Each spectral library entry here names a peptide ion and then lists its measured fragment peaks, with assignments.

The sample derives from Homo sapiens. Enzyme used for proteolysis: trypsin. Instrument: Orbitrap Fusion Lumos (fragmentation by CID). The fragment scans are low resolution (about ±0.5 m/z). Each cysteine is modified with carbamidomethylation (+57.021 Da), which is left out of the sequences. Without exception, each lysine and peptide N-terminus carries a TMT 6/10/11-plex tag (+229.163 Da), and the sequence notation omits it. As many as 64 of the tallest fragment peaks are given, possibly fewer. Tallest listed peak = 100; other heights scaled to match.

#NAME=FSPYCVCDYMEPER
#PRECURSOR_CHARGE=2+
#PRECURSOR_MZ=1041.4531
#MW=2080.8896
#m/z,I(rel),label
349.33,3,a1
359.28,6,
377.33,12,b1
384.21,4,y3-17
401.23,20,y3
436.34,5,a2
464.31,19,b2
517.37,3,
545.37,9,
602.35,5,
628.39,5,
646.40,21,
661.32,3,y5
696.40,3,a4
715.44,3,
724.50,6,b4
731.44,5,
741.51,11,
759.48,28,
793.46,3,
807.50,3,y6-17
816.48,15,
824.46,98,y6
842.62,4,
856.47,3,a5
860.62,23,
878.69,3,
884.47,10,b5
939.46,5,y7
955.56,3,a6
983.58,12,b6
996.00,16,
997.44,4,
1013.74,3,
1023.61,10,
1026.53,5,
1032.66,6,parent-18^2
1099.51,16,y8
1143.56,5,b7
1186.63,3,
1198.60,9,y9
1257.86,3,
1258.67,100,b8
1259.68,5,b8 M+1
1358.57,13,y10
1421.70,11,b9
1521.65,6,y11
1552.78,10,b10
1618.71,63,y12
1619.73,5,y12 M+1
1653.79,4,a11
1681.78,54,b11
1682.78,4,b11 M+1
1687.76,3,y13-18
1705.76,45,y13
1706.84,4,y13 M+1
1852.80,12,
1907.84,15,b13
1909.75,3,
1923.86,11,
1924.81,12,
1925.87,7,
1926.84,10,
1927.84,9,
$$$$
Estimated confidence: secure

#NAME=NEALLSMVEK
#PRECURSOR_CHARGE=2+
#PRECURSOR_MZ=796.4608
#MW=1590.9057
#m/z,I(rel),label
344.26,17,b1
376.33,50,y1
445.29,16,a2
472.46,7,
473.31,52,b2
505.36,42,y2
544.36,51,b3
570.49,12,
604.45,35,y3
623.32,14,
629.45,13,a4
657.45,86,b4
675.48,9,
717.77,11,
729.97,8,
732.46,23,
735.54,47,y4
736.71,11,y4 M+1
742.83,31,
753.44,10,b5-17
760.49,7,
764.59,44,
766.53,90,
768.64,16,
770.47,83,b5
772.60,8,
774.75,14,
775.50,8,
776.55,7,
778.61,37,
779.75,11,
781.65,8,
784.08,13,
787.76,100,parent-18^2
807.40,8,
821.79,14,
822.56,90,y5
839.57,14,b6-18
857.54,35,b6
934.90,8,
935.66,87,y6
936.60,10,y6 M+1
969.54,21,
970.57,24,b7-18
988.60,19,b7
989.61,7,b7 M+1
1048.66,44,y7
1063.61,7,
1064.61,11,
1065.66,14,
1087.71,36,b8
1119.69,54,y8
1120.64,7,y8 M+1
1216.69,47,b9
1217.59,9,b9 M+1
1233.69,7,
1234.65,7,
1248.80,20,y9
1362.83,26,
1433.86,33,
1434.82,47,
1435.80,20,
1436.80,29,
1437.85,27,
$$$$
Estimated confidence: secure

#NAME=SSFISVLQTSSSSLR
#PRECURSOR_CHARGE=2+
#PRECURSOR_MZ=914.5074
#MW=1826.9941
#m/z,I(rel),label
317.21,9,b1
376.35,16,a2
404.34,18,b2
523.35,19,a3
533.31,10,b3-18
549.26,9,y5
551.37,54,b3
586.48,13,
596.99,12,
636.49,21,y6 or a4
664.49,53,b4
697.67,21,
733.55,22,b5-18
737.43,22,y7
751.48,40,b5
763.43,9,
820.21,24,
822.55,9,a6
832.63,35,b6-18
848.43,11,y8-17
850.59,54,b6
865.48,33,y8
876.44,20,
881.86,58,
882.60,24,
883.56,11,
887.76,14,
890.60,12,
892.76,36,
893.60,17,
894.53,18,
896.52,34,
897.19,10,
897.99,16,
898.68,10,
899.59,24,
901.75,8,
905.66,47,parent-18^2
963.67,40,b7
966.69,14,
978.60,67,y9
980.87,10,
1018.74,9,
1029.61,20,
1077.70,33,y10
1091.70,32,b8
1092.52,9,b8 M+1
1134.53,11,
1164.67,100,y11
1165.48,15,y11 M+1
1174.96,10,
1183.26,13,
1192.73,14,b9
1277.75,60,y12
1424.82,21,y13
1511.97,41,y14
1598.85,18,
1635.98,12,b14-18
1653.97,9,b14
1669.92,38,
1670.94,40,
1672.01,18,
1672.95,24,
1673.94,26,
$$$$
Estimated confidence: secure